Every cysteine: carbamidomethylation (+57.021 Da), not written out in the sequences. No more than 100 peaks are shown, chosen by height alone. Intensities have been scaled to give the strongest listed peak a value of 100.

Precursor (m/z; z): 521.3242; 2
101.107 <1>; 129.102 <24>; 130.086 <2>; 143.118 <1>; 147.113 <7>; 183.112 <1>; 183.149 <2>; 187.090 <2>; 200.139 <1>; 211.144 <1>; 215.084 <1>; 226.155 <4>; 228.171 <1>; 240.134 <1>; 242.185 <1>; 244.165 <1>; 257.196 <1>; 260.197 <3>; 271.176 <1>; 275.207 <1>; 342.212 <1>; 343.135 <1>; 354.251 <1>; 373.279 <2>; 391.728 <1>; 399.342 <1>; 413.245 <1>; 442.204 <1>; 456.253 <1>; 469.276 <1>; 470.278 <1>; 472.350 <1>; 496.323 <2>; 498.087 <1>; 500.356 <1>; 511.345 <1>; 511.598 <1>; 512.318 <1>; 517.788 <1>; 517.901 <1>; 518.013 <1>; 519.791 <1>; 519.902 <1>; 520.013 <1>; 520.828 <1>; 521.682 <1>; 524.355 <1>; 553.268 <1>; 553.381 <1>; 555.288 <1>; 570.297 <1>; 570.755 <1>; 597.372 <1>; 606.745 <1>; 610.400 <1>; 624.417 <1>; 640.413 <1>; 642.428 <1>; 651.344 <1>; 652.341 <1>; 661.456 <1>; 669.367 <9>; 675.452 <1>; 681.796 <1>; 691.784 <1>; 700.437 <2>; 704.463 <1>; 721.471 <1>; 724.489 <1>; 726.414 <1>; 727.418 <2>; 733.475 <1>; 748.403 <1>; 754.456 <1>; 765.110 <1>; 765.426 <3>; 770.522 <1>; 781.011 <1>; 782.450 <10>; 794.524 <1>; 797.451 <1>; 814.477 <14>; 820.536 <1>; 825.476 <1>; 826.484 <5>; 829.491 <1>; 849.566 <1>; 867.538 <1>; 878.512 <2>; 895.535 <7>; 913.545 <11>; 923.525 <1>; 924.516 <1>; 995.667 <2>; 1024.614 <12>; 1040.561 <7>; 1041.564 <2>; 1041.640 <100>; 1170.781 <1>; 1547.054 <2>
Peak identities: 147.113 -> y1, 260.197 -> y2, 373.279 -> y3, 472.350 -> y4, 700.437 -> y6, 814.477 -> y7, 913.545 -> y8, 228.171 -> b2, 342.212 -> b3, 456.253 -> b4, 570.297 -> b5, 669.367 -> b6, 782.450 -> b7, 391.728 -> b7 2+, 895.535 -> b8, 129.102 -> y1-H2O, 130.086 -> y1-NH3, 242.185 -> y2-H2O, 797.451 -> y7-NH3, 211.144 -> b2-NH3, 553.268 -> b5-NH3, 652.341 -> b6-NH3, 765.426 -> b7-NH3, 878.512 -> b8-NH3, 101.107 -> a1, 754.456 -> a7, 867.538 -> a8, 512.318 -> precursor-H2O 2+, 1041.640 -> precursor, 343.135 -> int(NNN), 442.204 -> int(VNNN)
Best candidate: KVNNNVLIK
Probability correct: 0.99
Other possibilities: -
Elemental formula: C46H84N14O13 | Theoretical neutral mass: 1040.6342 Da | Error: -0.4 ppm | Explained intensity: 72% | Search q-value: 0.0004 | From protein: Lysophospholipase D GDPD1 (GDPD1, Q8N9F7) | Location: 153-161 | Order not fixed by the main ion series: none

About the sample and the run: Taxon: Homo sapiens. No enzymatic digestion preceded the measurement of these peptides. Mass spectrometer used: Orbitrap Fusion Lumos.